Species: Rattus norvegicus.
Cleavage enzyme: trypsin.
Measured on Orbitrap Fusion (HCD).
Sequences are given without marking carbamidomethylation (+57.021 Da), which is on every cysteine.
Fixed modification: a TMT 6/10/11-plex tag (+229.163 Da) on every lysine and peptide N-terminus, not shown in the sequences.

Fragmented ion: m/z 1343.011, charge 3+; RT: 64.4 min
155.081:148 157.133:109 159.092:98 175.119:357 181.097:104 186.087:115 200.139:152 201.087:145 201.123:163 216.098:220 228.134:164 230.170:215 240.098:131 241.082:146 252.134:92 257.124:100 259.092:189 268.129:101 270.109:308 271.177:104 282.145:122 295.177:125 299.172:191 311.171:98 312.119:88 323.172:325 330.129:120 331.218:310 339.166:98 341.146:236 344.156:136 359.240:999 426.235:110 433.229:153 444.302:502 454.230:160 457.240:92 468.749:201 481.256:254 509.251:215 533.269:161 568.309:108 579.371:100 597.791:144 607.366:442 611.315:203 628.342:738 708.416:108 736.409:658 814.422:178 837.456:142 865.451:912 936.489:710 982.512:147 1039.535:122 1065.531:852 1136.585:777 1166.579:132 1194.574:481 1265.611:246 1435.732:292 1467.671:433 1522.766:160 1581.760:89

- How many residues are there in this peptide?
  36 amino acid residues.

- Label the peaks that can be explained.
  175.119 [y1], 359.240 [y3], 628.342 [y6], 814.422 [y7], 982.512 [y9], 1039.535 [y10], 1136.585 [y11], 1435.732 [y14], 1522.766 [y15], 331.218 [b1], 444.302 [b2], 607.366 [b3], 736.409 [b4], 865.451 [b5], 936.489 [b6], 1065.531 [b7], 1194.574 [b8], 1265.611 [b9], 1467.671 [b11], 271.177 [y2-NH3], 457.240 [y4-NH3], 611.315 [y6-NH3], 579.371 [a3], 708.416 [a4], 837.456 [a5], 1166.579 [a8], 155.081 [internal-PG], 186.087 [internal-AN], 200.139 [internal-QV-CO], 201.087 [internal-EA], 201.123 [internal-IS], 216.098 [internal-SQ], 228.134 [internal-QV], 241.082 [internal-EE-H2O], 252.134 [internal-PGP], 257.124 [internal-QQ], 259.092 [internal-EE], 270.109 [internal-PGD], 299.172 [internal-QVA], 312.119 [internal-EEA-H2O], 323.172 [internal-PGPA], 330.129 [internal-EEA], 341.146 [internal-PGDA], 344.156 [internal-SQQ], 454.230 [internal-PTTPG], 509.251 [internal-PGPAW], 159.092 [imm. W], 230.170 [cleaved tag]

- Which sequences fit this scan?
  1) TLYEEAEEASDISQQVANLAISPTTPGPAWPGDALR, firm, 99%

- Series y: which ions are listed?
  y1, y3, y6, y7, y9, y10, y11, y14 and y15.

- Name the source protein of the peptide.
  Neurochondrin (Ncdn, O35095), residues 427 to 462.

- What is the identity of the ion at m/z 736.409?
  That's b4 at m/z 736.409, in other words the first 4 residues (TLYE), charge 1+.

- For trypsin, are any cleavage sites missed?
  No missed sites.